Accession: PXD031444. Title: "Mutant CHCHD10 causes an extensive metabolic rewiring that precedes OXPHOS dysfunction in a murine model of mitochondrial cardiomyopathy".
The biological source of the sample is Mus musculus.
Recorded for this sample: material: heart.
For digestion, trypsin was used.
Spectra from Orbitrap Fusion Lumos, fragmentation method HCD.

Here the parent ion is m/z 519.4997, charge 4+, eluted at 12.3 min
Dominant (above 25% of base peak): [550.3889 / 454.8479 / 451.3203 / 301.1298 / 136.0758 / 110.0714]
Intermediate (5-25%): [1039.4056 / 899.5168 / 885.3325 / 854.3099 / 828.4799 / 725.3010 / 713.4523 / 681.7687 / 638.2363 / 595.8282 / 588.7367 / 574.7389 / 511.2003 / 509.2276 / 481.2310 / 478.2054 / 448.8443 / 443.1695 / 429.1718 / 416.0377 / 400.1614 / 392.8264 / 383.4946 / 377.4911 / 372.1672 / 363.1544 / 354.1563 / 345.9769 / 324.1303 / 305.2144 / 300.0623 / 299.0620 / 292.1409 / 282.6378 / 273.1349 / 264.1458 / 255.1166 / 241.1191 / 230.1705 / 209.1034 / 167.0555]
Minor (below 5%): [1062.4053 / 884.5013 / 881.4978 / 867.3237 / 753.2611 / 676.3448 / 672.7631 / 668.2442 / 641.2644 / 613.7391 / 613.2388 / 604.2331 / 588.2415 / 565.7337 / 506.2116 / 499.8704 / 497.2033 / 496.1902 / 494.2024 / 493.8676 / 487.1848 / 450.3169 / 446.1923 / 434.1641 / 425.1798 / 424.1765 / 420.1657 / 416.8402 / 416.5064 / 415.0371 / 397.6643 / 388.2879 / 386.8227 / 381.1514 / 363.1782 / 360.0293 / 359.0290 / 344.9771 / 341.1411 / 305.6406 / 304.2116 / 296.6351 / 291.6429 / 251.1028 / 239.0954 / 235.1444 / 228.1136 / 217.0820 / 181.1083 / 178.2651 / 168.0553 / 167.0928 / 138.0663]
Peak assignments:
451.3203 → y1+
550.3889 → y2+
713.4523 → y3+
828.4799 → y4+
899.5168 → y5+
595.8282 → y8++
301.1298 → b2+
372.1672 → b3+
509.2276 → b4+
255.1166 → b4++
305.6406 → b5++
725.3010 → b6+
363.1544 → b6++
885.3325 → b7+
443.1695 → b7++
1039.4056 → b9+
588.7367 → b10++
392.8264 → b10+++
416.5064 → b11+++
681.7687 → b12++
454.8479 → b12+++
881.4978 → y5-H2O+
354.1563 → b3-H2O+
296.6351 → b5-H2O++
867.3237 → b7-H2O+
434.1641 → b7-H2O++
511.2003 → b9-H2O++
672.7631 → b12-H2O++
273.1349 → a2+
481.2310 → a4+
181.1083 → internal-AH-CO
209.1034 → internal-AH
217.0820 → internal-TD
292.1409 → internal-PGH
324.1303 → internal-HAD
363.1782 → internal-PGHA
381.1514 → internal-GHAD
425.1798 → internal-AHTD
478.2054 → internal-PGHAD
641.2644 → internal-PGHADY
110.0714 → Imm-H
136.0758 → Imm-Y
305.2144 → intact tag
416.8402 → b11+++ iso1
Proposed peptides:
1) HYAHTDC(cam)PGHADYVK(tmtpro) 0.99
Calculated mass: 2073.9651 Da
Mass error: +2.2 ppm
Bonds covered: 12 of 14
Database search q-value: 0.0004
Observed mass: 2073.970 Da
Order taken from the database: H1-Y2, P8-G9